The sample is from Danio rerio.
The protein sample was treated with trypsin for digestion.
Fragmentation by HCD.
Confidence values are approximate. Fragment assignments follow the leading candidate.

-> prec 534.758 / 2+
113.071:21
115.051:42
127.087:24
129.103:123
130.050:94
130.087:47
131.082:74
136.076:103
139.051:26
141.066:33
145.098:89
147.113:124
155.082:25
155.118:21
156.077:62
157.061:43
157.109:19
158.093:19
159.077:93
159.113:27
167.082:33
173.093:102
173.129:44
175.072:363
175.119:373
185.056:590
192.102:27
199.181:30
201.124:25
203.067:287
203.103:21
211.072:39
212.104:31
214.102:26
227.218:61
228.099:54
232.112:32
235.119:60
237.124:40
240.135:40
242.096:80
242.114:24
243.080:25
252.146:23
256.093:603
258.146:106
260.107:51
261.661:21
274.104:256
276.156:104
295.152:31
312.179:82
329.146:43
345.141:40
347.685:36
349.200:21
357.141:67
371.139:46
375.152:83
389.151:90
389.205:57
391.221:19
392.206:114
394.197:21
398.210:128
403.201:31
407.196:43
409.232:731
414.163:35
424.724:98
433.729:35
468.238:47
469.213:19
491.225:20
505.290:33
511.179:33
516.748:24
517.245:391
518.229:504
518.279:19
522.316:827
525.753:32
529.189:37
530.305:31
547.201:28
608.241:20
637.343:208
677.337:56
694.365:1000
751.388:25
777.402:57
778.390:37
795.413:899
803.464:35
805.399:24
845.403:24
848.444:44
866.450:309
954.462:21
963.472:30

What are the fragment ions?
131.082 [int SA-CO], 141.066 [int SA-H2O], 145.098 [int AT-CO], 155.082 [int AT-H2O], 157.109 [y(1)-H2O], 158.093 [y(1)-NH3], 159.077 [int SA], 173.093 [int AT], 175.072 [a(2)], 175.119 [y(1)], 185.056 [b(2)-H2O], 203.067 [b(2)], 235.119 [int PH], 256.093 [b(3)-H2O], 274.104 [b(3)], 295.152 [y(2)-NH3], 312.179 [y(2)], 345.141 [int ATGD], 347.685 [y(6)++], 357.141 [b(4)-H2O], 375.152 [b(4)], 389.205 [y(7)-H2O++], 391.221 [y(3)-H2O], 392.206 [y(3)-NH3], 398.210 [y(7)++], 409.232 [y(3)], 414.163 [b(5)-H2O], 424.724 [y(8)-H2O++], 433.729 [y(8)++], 468.238 [y(9)-H2O++], 505.290 [y(4)-NH3], 522.316 [y(4)], 525.753 [prec-H2O++], 529.189 [b(6)-H2O], 547.201 [b(6)], 637.343 [y(5)], 677.337 [y(6)-NH3], 694.365 [y(6)], 777.402 [y(7)-H2O], 778.390 [y(7)-NH3], 795.413 [y(7)], 848.444 [y(8)-H2O], 866.450 [y(8)]

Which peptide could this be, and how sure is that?
DSATGDLPHR (prob. 0.99)